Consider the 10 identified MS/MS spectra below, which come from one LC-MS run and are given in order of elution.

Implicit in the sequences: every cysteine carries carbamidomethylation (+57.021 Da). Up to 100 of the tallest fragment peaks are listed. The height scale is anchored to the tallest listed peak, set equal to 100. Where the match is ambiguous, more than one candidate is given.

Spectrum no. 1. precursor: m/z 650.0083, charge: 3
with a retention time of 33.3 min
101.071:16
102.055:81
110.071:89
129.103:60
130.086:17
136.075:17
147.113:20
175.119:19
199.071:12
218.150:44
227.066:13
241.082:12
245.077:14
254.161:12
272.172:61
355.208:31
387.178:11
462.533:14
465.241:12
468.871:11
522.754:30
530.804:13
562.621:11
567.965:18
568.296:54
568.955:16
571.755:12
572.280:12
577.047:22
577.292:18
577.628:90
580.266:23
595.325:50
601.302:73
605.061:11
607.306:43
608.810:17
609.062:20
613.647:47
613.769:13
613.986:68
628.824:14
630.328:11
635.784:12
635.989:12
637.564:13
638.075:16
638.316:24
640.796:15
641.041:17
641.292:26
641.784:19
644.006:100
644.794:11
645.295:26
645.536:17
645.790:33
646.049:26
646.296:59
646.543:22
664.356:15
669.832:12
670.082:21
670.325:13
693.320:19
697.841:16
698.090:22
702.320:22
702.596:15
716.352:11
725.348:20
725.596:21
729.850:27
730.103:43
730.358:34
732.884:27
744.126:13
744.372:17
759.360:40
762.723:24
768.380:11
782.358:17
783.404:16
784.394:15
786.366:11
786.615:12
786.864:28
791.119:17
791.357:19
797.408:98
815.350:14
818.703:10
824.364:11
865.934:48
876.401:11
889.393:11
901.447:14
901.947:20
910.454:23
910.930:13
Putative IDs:
1. ATARTEEERVIAHEHAK - almost certain, 99%
Fragment ions: 147.113 y1; 218.150 y2; 355.208 y3; 530.804 y9++; 595.325 y10++; 630.328 b6; 759.360 b7; 522.754 b9++; 572.280 b10++; 628.824 b11++; 664.356 b12++; 732.884 b13++; 797.408 b14++; 865.934 b15++; 901.447 b16++; 129.103 y1-H2O; 130.086 y1-NH3; 644.006 precursor-H2O+++; 102.055 immonium E; 110.071 immonium H; 901.947 b16++ 13C

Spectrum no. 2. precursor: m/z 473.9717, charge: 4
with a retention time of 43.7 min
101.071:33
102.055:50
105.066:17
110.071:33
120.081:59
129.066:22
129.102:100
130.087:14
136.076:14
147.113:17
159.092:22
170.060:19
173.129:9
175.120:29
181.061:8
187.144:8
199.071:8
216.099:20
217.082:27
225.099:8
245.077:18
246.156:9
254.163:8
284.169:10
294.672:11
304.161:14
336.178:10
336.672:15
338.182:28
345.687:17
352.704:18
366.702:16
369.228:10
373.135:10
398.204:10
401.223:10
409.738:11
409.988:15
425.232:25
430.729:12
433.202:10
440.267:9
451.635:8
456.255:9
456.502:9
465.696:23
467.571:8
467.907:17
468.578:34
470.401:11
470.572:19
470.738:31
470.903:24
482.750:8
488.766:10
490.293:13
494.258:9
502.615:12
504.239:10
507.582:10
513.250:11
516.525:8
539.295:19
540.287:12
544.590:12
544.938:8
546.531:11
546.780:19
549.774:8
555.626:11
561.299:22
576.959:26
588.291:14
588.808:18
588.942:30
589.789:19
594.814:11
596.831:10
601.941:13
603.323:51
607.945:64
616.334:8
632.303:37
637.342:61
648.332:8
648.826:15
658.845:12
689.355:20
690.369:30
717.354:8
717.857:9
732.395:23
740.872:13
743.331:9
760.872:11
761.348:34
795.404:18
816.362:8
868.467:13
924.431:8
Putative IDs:
1. AGDESHSALTEFDRTEK - almost certain, 99%
Fragment ions: 147.113 y1; 648.332 y5; 795.404 y6; 398.204 y6++; 513.250 y8++; 648.826 y11++; 717.354 y12++; 760.872 y13++; 507.582 y13+++; 588.942 y15+++; 607.945 y16+++; 129.066 b2; 373.135 b4; 129.102 y1-H2O; 130.087 y1-NH3; 504.239 y8-H2O++; 101.071 a2; 216.099 a3; 102.055 immonium E; 110.071 immonium H; 120.081 immonium F; 717.857 y12++ 13C

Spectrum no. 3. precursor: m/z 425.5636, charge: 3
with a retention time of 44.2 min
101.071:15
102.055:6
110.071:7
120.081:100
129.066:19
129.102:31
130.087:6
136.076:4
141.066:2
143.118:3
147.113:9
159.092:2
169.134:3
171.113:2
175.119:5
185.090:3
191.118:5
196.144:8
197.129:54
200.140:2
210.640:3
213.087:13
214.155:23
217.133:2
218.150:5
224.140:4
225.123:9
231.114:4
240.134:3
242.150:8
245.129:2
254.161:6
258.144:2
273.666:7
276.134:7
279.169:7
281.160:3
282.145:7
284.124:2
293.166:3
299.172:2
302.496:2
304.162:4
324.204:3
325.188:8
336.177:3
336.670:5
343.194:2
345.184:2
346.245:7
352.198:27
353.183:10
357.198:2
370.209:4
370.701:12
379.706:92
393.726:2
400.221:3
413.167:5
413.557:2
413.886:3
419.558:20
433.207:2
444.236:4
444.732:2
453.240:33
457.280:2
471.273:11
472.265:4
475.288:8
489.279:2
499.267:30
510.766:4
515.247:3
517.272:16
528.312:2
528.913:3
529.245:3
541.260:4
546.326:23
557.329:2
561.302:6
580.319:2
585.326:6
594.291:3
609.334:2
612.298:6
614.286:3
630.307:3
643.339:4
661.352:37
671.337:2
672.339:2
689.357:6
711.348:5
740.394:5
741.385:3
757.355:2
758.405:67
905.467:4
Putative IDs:
1. QIGAFPDAEKAK - almost certain, 99%
Fragment ions: 147.113 y1; 218.150 y2; 346.245 y3; 475.288 y4; 546.326 y5; 273.666 y5++; 661.352 y6; 758.405 y7; 379.706 y7++; 905.467 y8; 453.240 y8++; 345.184 y10+++; 242.150 b2; 299.172 b3; 370.209 b4; 517.272 b5; 129.102 y1-H2O; 130.087 y1-NH3; 200.140 y2-H2O; 457.280 y4-H2O; 528.312 y5-H2O; 643.339 y6-H2O; 740.394 y7-H2O; 741.385 y7-NH3; 370.701 y7-H2O++; 444.236 y8-H2O++; 444.732 y8-NH3++; 224.140 b2-H2O; 225.123 b2-NH3; 281.160 b3-H2O; 282.145 b3-NH3; 352.198 b4-H2O; 353.183 b4-NH3; 499.267 b5-H2O; 711.348 b7-H2O; 101.071 a1; 214.155 a2; 489.279 a5; 419.558 precursor-H2O+++; 129.066 internal-GA; 143.118 internal-IG-CO; 171.113 internal-IG; 213.087 internal-PD; 217.133 internal-FP-CO; 240.134 internal-EK-H2O; 245.129 internal-FP; 258.144 internal-EK; 276.134 internal-GAF; 284.124 internal-PDA; 400.221 internal-AEKA; 413.167 internal-PDAE; 541.260 internal-PDAEK; 612.298 internal-PDAEKA; 102.055 immonium E; 120.081 immonium F

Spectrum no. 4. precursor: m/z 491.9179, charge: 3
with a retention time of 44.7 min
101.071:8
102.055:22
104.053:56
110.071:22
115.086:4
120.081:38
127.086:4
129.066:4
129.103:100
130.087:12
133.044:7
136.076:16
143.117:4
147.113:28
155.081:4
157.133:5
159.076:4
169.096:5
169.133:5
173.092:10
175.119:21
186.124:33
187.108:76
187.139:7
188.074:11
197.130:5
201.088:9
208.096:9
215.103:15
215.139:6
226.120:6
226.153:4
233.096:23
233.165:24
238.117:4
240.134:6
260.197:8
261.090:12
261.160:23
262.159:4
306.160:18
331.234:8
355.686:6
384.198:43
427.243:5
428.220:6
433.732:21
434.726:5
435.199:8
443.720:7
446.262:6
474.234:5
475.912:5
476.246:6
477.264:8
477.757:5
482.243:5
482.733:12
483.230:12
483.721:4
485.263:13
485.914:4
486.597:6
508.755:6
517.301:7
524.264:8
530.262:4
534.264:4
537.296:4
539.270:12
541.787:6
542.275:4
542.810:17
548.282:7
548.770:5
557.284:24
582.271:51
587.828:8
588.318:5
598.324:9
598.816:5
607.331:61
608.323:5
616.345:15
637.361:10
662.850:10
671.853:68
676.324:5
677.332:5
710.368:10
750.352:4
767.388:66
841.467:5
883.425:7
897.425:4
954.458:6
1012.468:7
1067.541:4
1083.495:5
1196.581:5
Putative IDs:
1. MEESRPGAVADALK - almost certain, 99%
Fragment ions: 147.113 y1; 260.197 y2; 331.234 y3; 446.262 y4; 517.301 y5; 542.810 y11++; 607.331 y12++; 671.853 y13++; 261.090 b2; 129.103 y1-H2O; 130.087 y1-NH3; 598.324 y12-H2O++; 598.816 y12-NH3++; 662.850 y13-H2O++; 233.096 a2; 485.914 precursor-H2O+++; 226.120 internal-PGA; 102.055 immonium E; 104.053 immonium M

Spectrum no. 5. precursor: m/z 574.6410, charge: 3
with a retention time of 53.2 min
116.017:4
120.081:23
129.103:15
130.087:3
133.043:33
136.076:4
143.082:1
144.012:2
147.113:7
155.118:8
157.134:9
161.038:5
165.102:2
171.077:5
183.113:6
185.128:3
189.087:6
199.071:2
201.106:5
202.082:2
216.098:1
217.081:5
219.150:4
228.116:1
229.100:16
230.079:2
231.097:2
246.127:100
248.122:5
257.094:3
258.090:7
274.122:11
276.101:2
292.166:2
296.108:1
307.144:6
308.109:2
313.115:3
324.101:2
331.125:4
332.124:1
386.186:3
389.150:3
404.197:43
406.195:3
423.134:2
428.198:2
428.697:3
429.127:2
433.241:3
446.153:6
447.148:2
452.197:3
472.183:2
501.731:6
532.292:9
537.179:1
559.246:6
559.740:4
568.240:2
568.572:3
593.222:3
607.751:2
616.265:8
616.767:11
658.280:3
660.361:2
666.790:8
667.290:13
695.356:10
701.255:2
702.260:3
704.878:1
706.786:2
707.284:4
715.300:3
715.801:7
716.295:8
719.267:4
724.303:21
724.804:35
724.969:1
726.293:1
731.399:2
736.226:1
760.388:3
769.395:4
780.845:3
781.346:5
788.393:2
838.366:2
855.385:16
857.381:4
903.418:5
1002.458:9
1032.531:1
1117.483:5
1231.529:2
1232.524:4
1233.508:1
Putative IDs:
1. AIETFKETAANIGASAK - highly likely, 90%
Fragment ions: 147.113 y1; 433.241 y5; 660.361 y7; 731.399 y8; 1032.531 y11; 704.878 y14++; 769.395 y15++; 185.128 b2; 788.393 b16++; 129.103 y1-H2O; 130.087 y1-NH3; 760.388 y15-H2O++; 157.134 a2; 120.081 immonium F
Further peaks fit a co-eluting peptide: CLDTNDFCYKPCK [z=3] - 274.122 b2; 307.144 y2; 389.150 b3; 404.197 y3; 532.292 y4; 695.356 y5; 719.267 b6; 855.385 y6; 1002.458 y7; 1117.483 y8

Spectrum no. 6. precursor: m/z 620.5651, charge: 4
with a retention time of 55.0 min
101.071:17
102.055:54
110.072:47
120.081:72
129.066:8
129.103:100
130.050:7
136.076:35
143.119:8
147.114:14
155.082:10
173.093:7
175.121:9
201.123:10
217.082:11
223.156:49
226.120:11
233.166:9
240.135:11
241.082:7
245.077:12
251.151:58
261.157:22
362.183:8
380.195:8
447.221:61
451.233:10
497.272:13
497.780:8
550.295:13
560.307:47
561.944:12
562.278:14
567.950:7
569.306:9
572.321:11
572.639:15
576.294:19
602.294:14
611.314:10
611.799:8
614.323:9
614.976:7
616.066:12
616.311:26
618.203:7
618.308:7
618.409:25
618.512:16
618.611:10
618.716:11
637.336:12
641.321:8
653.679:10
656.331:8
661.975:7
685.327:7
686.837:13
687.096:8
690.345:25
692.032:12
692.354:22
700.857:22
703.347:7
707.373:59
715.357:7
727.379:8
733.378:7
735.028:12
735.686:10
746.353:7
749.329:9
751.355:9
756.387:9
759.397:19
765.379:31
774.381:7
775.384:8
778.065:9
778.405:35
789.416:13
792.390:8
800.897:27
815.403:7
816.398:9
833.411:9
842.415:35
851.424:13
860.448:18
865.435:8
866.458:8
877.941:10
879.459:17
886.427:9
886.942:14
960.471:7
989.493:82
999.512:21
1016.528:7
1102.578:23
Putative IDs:
1. KQSGPASTEIKSADEATAFIGENK - almost certain, 99%
Fragment ions: 147.114 y1; 261.157 y2; 447.221 y4; 560.307 y5; 707.373 y6; 778.405 y7; 879.459 y8; 569.306 b6; 656.331 b7; 886.427 b9; 999.512 b10; 700.857 b14++; 765.379 b15++; 800.897 b16++; 851.424 b17++; 567.950 b17+++; 886.942 b18++; 960.471 b19++; 129.103 y1-H2O; 690.345 y6-NH3; 240.135 b2-NH3; 120.081 b2-H2O++; 792.390 b16-NH3++; 842.415 b17-H2O++; 877.941 b18-H2O++; 616.066 precursor-H2O++++; 616.311 precursor-NH3++++; 226.120 internal-GPA; 101.071 immonium Q; 102.055 immonium E

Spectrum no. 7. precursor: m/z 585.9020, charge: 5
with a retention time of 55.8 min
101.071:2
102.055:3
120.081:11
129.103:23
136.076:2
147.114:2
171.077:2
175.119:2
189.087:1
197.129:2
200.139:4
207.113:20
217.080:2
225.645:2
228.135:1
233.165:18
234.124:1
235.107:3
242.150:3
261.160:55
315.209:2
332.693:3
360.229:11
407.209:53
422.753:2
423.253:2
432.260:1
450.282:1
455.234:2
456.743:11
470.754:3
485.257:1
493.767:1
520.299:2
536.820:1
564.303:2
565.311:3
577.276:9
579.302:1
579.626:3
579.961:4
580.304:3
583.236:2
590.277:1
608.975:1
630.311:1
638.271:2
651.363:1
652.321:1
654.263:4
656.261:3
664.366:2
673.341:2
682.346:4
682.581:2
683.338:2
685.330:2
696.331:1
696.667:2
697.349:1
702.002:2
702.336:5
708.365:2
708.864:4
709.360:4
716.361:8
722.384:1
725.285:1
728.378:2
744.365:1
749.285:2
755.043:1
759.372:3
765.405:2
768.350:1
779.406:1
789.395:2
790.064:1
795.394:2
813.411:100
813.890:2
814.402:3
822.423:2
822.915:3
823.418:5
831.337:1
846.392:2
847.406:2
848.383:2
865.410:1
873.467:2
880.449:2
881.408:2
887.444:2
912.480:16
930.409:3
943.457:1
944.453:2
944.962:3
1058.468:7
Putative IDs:
1. AKNFVSEKVNDMAKPEASVTDVDFKR - highly likely, 90%
Fragment ions: 175.119 y1; 450.282 y3; 225.645 y3++; 565.311 y4; 332.693 y5++; 779.406 y6; 880.449 y7; 789.395 y21+++; 822.423 y22+++; 200.139 b2; 716.361 b20+++; 759.372 b7-NH3; 493.767 b9-NH3++; 102.055 immonium E; 120.081 immonium F

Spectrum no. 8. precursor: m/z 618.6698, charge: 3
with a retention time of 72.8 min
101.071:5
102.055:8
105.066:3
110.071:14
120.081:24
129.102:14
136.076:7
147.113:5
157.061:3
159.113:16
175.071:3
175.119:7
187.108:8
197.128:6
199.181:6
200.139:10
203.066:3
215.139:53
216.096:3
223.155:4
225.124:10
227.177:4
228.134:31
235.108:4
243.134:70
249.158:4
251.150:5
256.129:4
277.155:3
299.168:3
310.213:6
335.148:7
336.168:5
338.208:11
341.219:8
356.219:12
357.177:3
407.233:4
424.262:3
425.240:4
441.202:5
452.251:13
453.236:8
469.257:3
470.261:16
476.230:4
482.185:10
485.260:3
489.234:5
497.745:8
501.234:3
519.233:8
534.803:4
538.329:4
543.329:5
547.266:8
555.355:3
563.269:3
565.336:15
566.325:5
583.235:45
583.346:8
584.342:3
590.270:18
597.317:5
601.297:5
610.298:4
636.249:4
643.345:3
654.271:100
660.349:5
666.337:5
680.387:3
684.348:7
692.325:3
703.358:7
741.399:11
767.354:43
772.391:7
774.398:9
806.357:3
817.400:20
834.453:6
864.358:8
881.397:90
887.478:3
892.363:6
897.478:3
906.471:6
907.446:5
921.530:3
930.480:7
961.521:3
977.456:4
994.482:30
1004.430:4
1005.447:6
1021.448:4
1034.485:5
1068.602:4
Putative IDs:
1. SVSVGEQVFGALHPTAVR - highly likely, 90%
Fragment ions: 175.119 y1; 543.329 y5; 680.387 y6; 921.530 y9; 1068.602 y10; 534.803 y10++; 584.342 y11++; 741.399 y14++; 834.453 y16++; 187.108 b2; 256.129 b3-H2O; 159.113 a2; 101.071 immonium Q; 102.055 immonium E; 110.071 immonium H; 120.081 immonium F
Further peaks fit a co-eluting peptide: ELINLATM(ox)CR [z=2] - 243.134 b2; 335.148 y2; 356.219 b3; 470.261 b4; 482.185 y3; 583.235 y4; 583.346 b5; 654.271 y5; 767.354 y6; 881.397 y7; 994.482 y8

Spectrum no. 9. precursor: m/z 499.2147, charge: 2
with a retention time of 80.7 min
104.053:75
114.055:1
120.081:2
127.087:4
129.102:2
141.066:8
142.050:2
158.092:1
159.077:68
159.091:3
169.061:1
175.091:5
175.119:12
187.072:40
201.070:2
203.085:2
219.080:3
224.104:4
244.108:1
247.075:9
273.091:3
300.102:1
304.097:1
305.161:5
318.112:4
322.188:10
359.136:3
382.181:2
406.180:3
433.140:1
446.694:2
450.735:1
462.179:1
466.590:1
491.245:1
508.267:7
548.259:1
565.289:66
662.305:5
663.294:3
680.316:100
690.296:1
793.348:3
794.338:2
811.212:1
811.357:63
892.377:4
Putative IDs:
1. DAMDGWFR - almost certain, 99%
Fragment ions: 175.119 y1; 322.188 y2; 508.267 y3; 565.289 y4; 680.316 y5; 811.357 y6; 406.180 y6++; 187.072 b2; 318.112 b3; 433.140 b4; 158.092 y1-NH3; 305.161 y2-NH3; 491.245 y3-NH3; 548.259 y4-NH3; 662.305 y5-H2O; 663.294 y5-NH3; 793.348 y6-H2O; 794.338 y6-NH3; 169.061 b2-H2O; 300.102 b3-H2O; 159.077 a2; 175.091 internal-AM-CO; 203.085 internal-AM; 219.080 internal-MD-CO; 244.108 internal-GW; 247.075 internal-MD; 304.097 internal-MDG; 359.136 internal-DGW; 104.053 immonium M; 120.081 immonium F; 159.091 immonium W

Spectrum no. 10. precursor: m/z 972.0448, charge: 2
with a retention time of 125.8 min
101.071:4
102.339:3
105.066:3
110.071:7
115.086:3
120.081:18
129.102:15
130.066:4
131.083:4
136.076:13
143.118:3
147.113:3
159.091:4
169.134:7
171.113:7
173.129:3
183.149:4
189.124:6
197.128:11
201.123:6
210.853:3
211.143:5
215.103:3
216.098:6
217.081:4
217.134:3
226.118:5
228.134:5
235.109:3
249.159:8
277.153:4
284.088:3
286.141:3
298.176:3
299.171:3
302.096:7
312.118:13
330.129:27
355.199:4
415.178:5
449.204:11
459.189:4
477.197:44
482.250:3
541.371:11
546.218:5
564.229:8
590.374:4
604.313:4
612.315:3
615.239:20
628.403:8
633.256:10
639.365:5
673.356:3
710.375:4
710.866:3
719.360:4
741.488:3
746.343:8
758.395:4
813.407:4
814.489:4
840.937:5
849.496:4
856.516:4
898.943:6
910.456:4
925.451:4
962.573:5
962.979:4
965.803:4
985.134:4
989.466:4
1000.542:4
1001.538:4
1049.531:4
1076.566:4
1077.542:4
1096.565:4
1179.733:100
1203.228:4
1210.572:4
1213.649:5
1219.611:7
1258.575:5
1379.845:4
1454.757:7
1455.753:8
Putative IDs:
1. (ac)-ATDFSSIPIIDISPLLAK - almost certain, 99%
Fragment ions: 147.113 y1; 541.371 y5; 628.403 y6; 741.488 y7; 856.516 y8; 1179.733 y11; 590.374 y11++; 1379.845 y13; 215.103 b2; 330.129 b3; 477.197 b4; 564.229 b5; 129.102 y1-H2O; 201.123 y2-NH3; 312.118 b3-H2O; 459.189 b4-H2O; 546.218 b5-H2O; 633.256 b6-H2O; 746.343 b7-H2O; 449.204 a4; 183.149 internal-IP-CO; 211.143 internal-IP; 217.081 internal-TD; 235.109 internal-FS; 298.176 internal-SIP; 120.081 immonium F

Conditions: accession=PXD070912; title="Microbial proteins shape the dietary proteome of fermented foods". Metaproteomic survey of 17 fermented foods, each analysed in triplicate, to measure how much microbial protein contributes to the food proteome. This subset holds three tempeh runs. Sample details: material: tempeh; extract: SDS lysate, S-Trap tryptic peptides. Digestion was done with trypsin. Setup: Orbitrap Exploris 480, HCD.